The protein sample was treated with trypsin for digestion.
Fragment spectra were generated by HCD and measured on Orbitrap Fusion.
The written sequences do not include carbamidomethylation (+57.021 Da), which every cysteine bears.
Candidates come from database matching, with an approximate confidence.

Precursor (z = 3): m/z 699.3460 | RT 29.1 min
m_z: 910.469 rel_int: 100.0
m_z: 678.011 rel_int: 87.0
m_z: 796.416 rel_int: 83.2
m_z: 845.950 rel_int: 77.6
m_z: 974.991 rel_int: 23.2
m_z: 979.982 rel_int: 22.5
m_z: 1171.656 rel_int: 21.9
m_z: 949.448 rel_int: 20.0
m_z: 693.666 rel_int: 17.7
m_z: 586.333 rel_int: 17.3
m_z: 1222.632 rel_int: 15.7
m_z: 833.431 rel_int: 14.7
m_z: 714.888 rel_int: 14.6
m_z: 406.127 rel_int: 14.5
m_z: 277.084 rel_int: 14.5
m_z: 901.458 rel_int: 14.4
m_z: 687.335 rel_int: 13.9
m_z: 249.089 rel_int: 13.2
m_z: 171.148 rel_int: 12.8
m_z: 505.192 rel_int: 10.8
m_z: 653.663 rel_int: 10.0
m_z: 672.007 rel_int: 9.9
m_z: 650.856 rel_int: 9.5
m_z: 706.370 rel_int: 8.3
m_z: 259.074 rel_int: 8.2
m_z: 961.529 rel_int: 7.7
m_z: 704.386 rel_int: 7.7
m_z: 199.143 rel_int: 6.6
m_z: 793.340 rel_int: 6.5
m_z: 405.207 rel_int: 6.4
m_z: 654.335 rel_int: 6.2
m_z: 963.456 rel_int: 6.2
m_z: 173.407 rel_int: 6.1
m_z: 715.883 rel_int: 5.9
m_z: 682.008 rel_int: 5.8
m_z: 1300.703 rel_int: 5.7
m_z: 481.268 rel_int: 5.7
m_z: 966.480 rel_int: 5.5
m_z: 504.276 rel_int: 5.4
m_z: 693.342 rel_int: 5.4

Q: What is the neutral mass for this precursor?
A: (m/z − 1.00728) × 3 = 2095.016 Da.

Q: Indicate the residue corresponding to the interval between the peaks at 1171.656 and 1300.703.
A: The interval measures 129.047 and matches glutamate (E), residue mass 129.043.

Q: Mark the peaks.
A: 405.207 y3 | 504.276 y4 | 704.386 y6 | 833.431 y7 | 961.529 y8 | 481.268 y8++ | 1171.656 y10 | 586.333 y10++ | 1300.703 y11 | 650.856 y11++ | 714.888 y12++ | 796.416 y13++ | 845.950 y14++ | 910.469 y15++ | 974.991 y16++ | 277.084 b2 | 406.127 b3 | 505.192 b4 | 706.370 y12-NH3++ | 901.458 y15-H2O++ | 966.480 y16-NH3++ | 259.074 b2-H2O | 249.089 a2 | 678.011 precursor-CH4SO+++ | 693.342 precursor-H2O+++ | 693.666 precursor-NH3+++

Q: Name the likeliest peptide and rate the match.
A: M[+15.9949]Q[+0.9840]EVYQEPIKESLVTER, probability 0.99

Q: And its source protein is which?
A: Putative oxidoreductase (FEAC_05060, A0A0D8FWX2), residues 107 to 123.